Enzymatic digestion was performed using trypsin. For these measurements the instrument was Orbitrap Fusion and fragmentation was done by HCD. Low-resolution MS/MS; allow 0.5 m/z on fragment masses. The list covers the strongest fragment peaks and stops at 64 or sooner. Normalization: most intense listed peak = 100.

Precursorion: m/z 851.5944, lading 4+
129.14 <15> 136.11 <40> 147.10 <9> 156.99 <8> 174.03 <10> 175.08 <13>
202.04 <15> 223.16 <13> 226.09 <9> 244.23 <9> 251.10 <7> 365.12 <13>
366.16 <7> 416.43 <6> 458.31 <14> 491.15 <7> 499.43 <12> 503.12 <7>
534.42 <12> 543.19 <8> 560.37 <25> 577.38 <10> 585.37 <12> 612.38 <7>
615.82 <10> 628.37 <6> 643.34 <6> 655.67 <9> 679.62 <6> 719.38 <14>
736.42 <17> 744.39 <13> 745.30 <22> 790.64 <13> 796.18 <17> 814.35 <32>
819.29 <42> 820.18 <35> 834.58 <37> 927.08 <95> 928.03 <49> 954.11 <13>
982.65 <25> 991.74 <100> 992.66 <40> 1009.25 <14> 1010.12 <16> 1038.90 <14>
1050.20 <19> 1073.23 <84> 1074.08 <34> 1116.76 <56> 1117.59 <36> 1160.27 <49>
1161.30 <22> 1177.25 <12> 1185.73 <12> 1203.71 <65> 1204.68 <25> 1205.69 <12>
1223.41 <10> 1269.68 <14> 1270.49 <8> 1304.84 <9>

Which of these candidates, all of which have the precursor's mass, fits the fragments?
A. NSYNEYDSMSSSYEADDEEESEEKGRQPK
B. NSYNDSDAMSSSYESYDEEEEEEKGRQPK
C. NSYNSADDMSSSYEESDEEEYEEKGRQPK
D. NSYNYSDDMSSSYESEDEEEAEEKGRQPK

B: NSYNDSDAMSSSYESYDEEEEEEKGRQPK. How many b and y ions does each candidate match? 5 for A, 16 for B, 13 for C and 7 for D.

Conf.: confident
Assigned peaks:
ion	m/z
y1-H2O	129.14
imm Y	136.11
y1	147.10
a2	174.03
b2	202.04
y2-H2O	226.09
y2	244.23
b3	365.12
y5	585.37
y15-H2O(3+)	612.38
y12(2+)	744.39
b7	796.18
y15(2+)	927.08
y16-H2O(2+)	982.65
y16(2+)	991.74
y17(2+)	1073.23
y18(2+)	1116.76
y19(2+)	1160.27
y20(2+)	1203.71
y22(2+)	1304.84